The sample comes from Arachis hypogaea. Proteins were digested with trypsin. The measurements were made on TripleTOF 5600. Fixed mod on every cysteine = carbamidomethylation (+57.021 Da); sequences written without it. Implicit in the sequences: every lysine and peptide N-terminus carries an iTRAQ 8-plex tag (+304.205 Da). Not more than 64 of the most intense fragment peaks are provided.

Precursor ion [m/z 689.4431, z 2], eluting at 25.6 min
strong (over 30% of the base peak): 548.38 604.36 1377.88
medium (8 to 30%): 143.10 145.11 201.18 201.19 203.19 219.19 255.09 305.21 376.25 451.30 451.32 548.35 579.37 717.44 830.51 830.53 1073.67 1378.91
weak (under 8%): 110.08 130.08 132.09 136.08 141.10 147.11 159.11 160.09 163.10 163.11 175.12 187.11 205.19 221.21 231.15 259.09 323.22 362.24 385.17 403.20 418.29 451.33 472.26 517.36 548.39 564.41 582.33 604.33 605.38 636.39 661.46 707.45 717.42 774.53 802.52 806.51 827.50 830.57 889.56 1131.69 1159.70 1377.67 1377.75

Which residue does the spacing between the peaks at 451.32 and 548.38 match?
Observed difference: 97.06. Matching residue: proline (P). Residue mass: 97.05.

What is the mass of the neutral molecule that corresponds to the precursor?
1376.872 Da, calculated as (m/z − 1.00728) × 2.

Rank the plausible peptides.
ALDLIPK (prob. 99%)

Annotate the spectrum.
y(1) +K at 451.32; y(2) +P at 548.38; y(3) +I at 661.46; y(4) +L at 774.53; y(5) +D at 889.56; b(1) +A at 376.25; b(3) +LD at 604.36; b(4) +L at 717.44; b(5) +I at 830.53; tag ion at 305.21

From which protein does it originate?
Fructose-1,6-bisphosphatase, cytosolic (Ahy_A05g021850, A0A444YX51), residues 305 to 311.

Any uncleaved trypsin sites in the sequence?
The peptide contains none.